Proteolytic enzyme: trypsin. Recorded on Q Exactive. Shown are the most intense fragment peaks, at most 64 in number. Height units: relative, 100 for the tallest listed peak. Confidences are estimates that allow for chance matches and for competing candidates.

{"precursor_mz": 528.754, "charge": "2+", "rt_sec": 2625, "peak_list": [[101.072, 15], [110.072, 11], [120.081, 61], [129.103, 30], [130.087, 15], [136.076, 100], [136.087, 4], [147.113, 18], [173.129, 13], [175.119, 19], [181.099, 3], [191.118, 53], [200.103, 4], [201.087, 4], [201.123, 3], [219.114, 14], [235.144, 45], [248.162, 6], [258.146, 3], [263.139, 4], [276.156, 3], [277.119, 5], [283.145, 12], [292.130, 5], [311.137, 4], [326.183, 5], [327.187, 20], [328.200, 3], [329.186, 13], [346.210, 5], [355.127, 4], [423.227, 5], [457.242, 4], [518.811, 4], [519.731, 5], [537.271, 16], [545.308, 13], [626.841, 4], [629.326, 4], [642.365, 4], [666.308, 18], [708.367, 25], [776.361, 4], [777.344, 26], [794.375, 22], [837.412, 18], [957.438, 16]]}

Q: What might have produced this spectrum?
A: VYQENFEK
Probability correct: 0.99

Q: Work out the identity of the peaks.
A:
- 101.07: Q immonium
- 120.08: F immonium
- 129.10: y1-18
- 130.09: y1-17
- 136.08: Y immonium
- 147.11: y1
- 235.14: a2
- 258.15: y2-18
- 263.14: b2
- 276.16: y2
- 277.12: internal-FE
- 292.13: internal-YQ
- 423.23: y3
- 537.27: y4
- 666.31: y5
- 776.36: y6-18
- 777.34: y6-17
- 794.38: y6
- 957.44: y7

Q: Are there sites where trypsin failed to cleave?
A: Zero missed sites.

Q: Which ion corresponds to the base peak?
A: m/z 136.076 is Y immonium: the immonium ion of tyrosine.

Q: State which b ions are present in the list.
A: b2.